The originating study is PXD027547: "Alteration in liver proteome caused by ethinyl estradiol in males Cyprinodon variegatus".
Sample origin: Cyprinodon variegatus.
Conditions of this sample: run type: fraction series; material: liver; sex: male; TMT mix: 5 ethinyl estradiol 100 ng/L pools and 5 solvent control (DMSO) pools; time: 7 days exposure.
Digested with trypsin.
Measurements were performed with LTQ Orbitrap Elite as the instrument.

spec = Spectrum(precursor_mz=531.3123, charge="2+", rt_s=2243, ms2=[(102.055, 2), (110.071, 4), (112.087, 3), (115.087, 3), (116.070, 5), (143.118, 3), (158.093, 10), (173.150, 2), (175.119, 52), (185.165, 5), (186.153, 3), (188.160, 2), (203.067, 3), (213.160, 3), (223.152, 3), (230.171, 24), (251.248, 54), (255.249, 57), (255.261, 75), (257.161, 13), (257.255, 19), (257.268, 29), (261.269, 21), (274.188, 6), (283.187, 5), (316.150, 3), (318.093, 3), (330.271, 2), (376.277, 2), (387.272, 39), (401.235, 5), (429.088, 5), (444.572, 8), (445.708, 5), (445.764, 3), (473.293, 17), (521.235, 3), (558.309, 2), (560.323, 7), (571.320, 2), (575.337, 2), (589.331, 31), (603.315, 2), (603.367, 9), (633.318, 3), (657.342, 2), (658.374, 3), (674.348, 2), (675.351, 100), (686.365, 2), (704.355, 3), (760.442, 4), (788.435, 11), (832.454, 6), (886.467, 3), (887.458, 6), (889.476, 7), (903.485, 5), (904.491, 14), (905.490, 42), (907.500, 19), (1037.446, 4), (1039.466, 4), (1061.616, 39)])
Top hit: K[TMT6plex]DSDIVR
Reliability: 0.80
Also possible: [TMT6plex]-KDSDIVR (0.05)
The site of the modification is ambiguous.
Annotation under the best match: {"y1": 175.119, "y2": 274.188, "y3": 387.272, "y5": 589.331, "y6": 704.355, "b2": 473.293, "b3": 560.323, "b4": 675.351, "b5": 788.435, "y1-NH3": 158.093, "y2-NH3": 257.161, "y5-H2O": 571.320, "b4-H2O": 657.342, "a1": 330.271, "a5": 760.442, "precursor": 1061.616, "internal SDI": 316.150, "internal DSD": 318.093, "imm. R-NH3": 112.087, "whole tag": 230.171}